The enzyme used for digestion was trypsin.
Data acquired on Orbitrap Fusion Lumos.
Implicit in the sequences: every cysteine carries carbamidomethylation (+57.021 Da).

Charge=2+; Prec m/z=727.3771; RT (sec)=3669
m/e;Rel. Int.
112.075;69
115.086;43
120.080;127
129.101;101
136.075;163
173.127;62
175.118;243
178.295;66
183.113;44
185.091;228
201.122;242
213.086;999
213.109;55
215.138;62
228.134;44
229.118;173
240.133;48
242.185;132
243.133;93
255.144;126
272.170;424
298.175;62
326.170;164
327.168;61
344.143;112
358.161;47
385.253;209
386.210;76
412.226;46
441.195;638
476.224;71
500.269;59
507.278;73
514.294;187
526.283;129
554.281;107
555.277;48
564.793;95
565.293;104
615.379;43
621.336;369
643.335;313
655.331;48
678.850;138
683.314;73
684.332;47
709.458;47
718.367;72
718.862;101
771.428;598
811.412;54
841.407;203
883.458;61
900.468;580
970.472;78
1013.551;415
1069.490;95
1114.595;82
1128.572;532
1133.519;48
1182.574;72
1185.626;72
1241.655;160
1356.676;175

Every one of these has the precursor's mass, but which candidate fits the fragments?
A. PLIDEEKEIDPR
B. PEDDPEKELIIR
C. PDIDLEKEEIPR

Result: C, PDIDLEKEEIPR. The matched b and y ions number 5 for A, 3 for B and 23 for C.

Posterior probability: 99%
Peak assignments: {"175.118": "y1", "185.091": "a2", "201.122": "int. DI-CO", "213.086": "b2", "215.138": "int. LE-CO", "229.118": "int. DI", "243.133": "int. LE", "255.144": "y2-NH3", "272.170": "y2", "298.175": "a3", "326.170": "b3", "344.143": "int. DID", "385.253": "y3", "386.210": "y6++", "441.195": "b4", "500.269": "int. LEKE", "507.278": "y8++", "514.294": "y4", "526.283": "a5", "554.281": "b5", "564.793": "y9++", "565.293": "y9++ M+1", "621.336": "y10++", "643.335": "y5", "678.850": "y11++", "683.314": "b6", "718.367": "parent-H2O++", "718.862": "parent-NH3++", "771.428": "y6", "811.412": "b7", "883.458": "y7-NH3", "900.468": "y7", "1013.551": "y8", "1069.490": "b9", "1128.572": "y9", "1182.574": "b10", "1241.655": "y10", "1356.676": "y11"}